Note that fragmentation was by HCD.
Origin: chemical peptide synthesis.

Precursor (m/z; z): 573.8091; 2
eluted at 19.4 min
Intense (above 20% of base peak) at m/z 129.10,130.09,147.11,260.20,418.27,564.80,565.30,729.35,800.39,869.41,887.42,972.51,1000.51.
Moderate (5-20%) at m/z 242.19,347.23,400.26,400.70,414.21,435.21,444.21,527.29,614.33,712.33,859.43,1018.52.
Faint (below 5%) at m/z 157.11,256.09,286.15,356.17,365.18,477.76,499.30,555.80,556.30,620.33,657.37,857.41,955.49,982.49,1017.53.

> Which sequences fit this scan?
REQLSDASLK (secure, 99%)

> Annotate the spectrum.
729.35 is b6+; 887.42 is b8+; 147.11 is y1+; 418.27 is y4+; 1000.51 is b9+; 565.30 is precursor-NH3++; 972.51 is a9+; 129.10 is y1-H2O+; 564.80 is precursor-H2O++; 869.41 is b8-H2O+; 130.09 is y1-NH3+; 260.20 is y2+; 800.39 is b7+; 347.23 is y3+; 859.43 is a8+; 614.33 is b5+; 527.29 is b4+; 435.21 is b8-H2O++; 444.21 is b8++; 712.33 is b6-NH3+; 400.70 is b7++; 400.26 is y4-H2O+; 242.19 is y2-H2O+; 414.21 is b3+; 365.18 is b6++; 620.33 is y6+; 356.17 is b6-H2O++; 286.15 is b2+; 982.49 is b9-H2O+; 499.30 is a4+